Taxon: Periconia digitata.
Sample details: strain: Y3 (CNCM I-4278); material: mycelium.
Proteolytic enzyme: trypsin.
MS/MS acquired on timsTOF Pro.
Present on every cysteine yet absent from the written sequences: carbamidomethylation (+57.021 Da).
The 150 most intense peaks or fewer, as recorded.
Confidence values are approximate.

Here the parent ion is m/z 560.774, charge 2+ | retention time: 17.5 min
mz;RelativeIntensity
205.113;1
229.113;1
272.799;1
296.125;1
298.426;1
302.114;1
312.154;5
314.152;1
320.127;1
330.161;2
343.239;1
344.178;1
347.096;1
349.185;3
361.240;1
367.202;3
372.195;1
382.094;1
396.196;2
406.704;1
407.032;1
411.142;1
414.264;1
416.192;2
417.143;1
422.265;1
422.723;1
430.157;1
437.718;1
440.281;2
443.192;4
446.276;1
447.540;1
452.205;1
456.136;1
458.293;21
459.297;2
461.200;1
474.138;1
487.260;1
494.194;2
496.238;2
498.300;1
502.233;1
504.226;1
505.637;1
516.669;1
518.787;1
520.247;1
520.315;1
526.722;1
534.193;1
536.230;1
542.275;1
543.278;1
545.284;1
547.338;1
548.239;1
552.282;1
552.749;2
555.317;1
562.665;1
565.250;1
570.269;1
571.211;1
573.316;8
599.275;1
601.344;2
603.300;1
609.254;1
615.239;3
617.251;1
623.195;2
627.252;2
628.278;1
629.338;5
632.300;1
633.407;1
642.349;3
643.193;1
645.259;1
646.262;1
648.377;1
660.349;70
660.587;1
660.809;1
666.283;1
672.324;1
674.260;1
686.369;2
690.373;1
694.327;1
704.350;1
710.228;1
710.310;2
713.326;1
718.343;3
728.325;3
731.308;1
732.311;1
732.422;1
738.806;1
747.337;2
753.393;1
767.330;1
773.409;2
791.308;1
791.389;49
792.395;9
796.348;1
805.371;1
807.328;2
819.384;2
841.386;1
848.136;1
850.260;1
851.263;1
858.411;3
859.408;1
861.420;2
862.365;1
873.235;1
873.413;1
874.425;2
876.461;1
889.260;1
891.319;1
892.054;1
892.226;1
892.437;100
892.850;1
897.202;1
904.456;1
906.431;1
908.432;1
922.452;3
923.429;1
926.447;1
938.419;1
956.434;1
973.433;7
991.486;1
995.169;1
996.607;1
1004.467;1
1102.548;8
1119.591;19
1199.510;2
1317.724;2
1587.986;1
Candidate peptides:
1) EVTMSDPTIK [0.99]
Backbone bonds with an ion: 7 of 9
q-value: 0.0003
Protein: asparagine--tRNA ligase (PDIGIT_LOCUS8044, A0A9W4XK71)
Residues: 389-398
Protein's organism: Periconia digitata
Observed mass: 1119.533 Da
Marked peaks: 361.240 = y3, 458.293 = y4, 573.316 = y5, 660.349 = y6, 791.389 = y7, 396.196 = y7^2, 892.437 = y8, 991.486 = y9, 229.113 = b2, 330.161 = b3, 461.200 = b4, 548.239 = b5, 440.281 = y4-H2O, 555.317 = y5-H2O, 642.349 = y6-H2O, 874.425 = y8-H2O, 437.718 = y8-H2O^2, 487.260 = y9-H2O^2, 312.154 = b3-H2O, 443.192 = b4-H2O, 645.259 = b6-H2O, 956.434 = b9-H2O, 302.114 = int(TMS-H2O), 320.127 = int(TMS), 459.297 = y4 13C, 646.262 = b6-H2O 13C, 792.395 = y7 13C